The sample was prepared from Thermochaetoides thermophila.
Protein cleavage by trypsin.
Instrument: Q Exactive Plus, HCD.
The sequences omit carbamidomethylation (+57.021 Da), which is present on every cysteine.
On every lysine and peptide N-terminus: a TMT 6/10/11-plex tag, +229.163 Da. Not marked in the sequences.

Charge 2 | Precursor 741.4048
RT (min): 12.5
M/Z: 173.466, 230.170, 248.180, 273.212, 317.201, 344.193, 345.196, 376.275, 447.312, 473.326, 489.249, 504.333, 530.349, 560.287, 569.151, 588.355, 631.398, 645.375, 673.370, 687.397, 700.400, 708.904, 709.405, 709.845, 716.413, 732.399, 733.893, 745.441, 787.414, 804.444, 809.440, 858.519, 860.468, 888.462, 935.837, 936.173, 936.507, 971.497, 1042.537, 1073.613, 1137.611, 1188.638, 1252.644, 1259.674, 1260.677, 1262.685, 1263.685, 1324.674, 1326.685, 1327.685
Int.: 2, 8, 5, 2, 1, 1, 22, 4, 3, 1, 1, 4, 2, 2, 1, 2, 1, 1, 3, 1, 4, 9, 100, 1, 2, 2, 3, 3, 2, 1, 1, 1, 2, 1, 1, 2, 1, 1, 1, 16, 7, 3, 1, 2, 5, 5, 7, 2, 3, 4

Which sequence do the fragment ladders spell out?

Precursor m/z = 741.4048, charge = 2+, neutral mass = 1480.795 Da.

We read the y series from the C-terminus, starting from water plus a proton (19.018):
y1 376.275: +357.257 = K(+229.16)
y2 447.312: +71.037 = A
y ion 809.440: +362.128 = a stretch that the mass alone does not identify
y ion 1137.611: +328.171 = a stretch that the mass alone does not identify
MH+ exceeds the last y ion by 344.19, corresponding to maybe D, after taking off the terminal +229.16

From the N-terminus, the b series, with one proton (1.007) as its origin:
b1 345.196: +344.189 = maybe D, after taking off the terminal +229.16
b3 489.249: +144.053 = a gap consistent with G + S
b4 560.287: +71.038 = A
b5 673.370: +113.083 = L/I
b6 787.414: +114.044 = N
b7 888.462: +101.048 = T
Step from the last b ion to MH+ less water: 575.33 = a stretch that the mass alone does not identify

The complement of y 447.312 lies 147.04 from b 888.462: M(+15.99)

The steps fix <gap 344.189><gap 144.053>ALNTM[Oxidation]AK, where a mass stands for residues that they leave open. Leu and Ile weigh the same, so both are written L.

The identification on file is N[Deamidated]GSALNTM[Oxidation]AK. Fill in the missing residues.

Gap 344.189 -> [TMT6plex]-N[Deamidated] (344.190)
Gap 144.053 -> GS (144.053)
Whole peptide: calculated 1480.796 Da, measured 1480.795.

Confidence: secure
Fragment matches: 376.275 y1 | 447.312 y2 | 809.440 y5 | 1137.611 y9 | 345.196 b1 | 489.249 b3 | 560.287 b4 | 673.370 b5 | 787.414 b6 | 888.462 b7 | 530.349 y3-CH4SO | 631.398 y4-CH4SO | 745.441 y5-CH4SO | 858.519 y6-CH4SO | 1073.613 y9-CH4SO | 971.497 b8-CH4SO | 1042.537 b9-CH4SO | 317.201 a1 | 645.375 a5 | 860.468 a7 | 709.405 p-CH4SO^2 | 732.399 p-H2O^2 | 230.170 intact tag